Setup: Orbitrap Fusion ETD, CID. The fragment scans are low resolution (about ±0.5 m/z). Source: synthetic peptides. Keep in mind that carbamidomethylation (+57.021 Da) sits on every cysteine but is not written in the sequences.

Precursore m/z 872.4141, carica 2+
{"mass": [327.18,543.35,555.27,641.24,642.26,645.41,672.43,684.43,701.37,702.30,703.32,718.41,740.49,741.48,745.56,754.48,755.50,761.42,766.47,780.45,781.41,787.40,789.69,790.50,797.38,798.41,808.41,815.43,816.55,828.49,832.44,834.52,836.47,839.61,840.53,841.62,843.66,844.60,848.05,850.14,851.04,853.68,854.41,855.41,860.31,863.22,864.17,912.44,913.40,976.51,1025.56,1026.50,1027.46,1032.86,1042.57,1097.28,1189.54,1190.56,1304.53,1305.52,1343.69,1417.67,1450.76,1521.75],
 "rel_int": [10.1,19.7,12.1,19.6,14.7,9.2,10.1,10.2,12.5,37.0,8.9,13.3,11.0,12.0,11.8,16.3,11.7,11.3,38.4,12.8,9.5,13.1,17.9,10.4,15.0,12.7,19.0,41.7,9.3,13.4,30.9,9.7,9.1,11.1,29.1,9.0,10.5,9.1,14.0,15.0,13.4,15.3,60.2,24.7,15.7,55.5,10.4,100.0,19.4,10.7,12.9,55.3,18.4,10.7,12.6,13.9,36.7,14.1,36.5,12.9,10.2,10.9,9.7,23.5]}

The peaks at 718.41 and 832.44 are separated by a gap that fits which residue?
The gap comes to 114.03. The residue that fits is asparagine (N), residue mass 114.04.

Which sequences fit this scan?
VLNLDYNPLGDHVAGM(ox), probability 90%

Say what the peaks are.
y6: 645.41
y7 +G: 702.30
y8 +L: 815.43
y9 +P: 912.44
y10 +N: 1026.50
y11 +Y: 1189.54
y12 +D: 1304.53
y13 +L: 1417.67
y14(2+) +N: 766.47
b3 +VLN: 327.18
b5 +LD: 555.27
b6 +Y: 718.41
b7 +N: 832.44
b9 +PL: 1042.57
b13: 1450.76
b14 +A: 1521.75
b14(2+): 761.42
y8-H2O: 797.38
b6-NH3: 701.37
b9-NH3: 1025.56
parent-H2O(2+): 863.22
y7+i: 703.32
y8+i: 816.55
y9+i: 913.40
y10+i: 1027.46
y11+i: 1190.56
y12+i: 1305.52

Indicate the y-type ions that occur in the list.
y6, y7, y8, y9, y10, y11, y12, y13 and y14.

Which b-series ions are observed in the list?
b3, b5, b6, b7, b9, b13 and b14.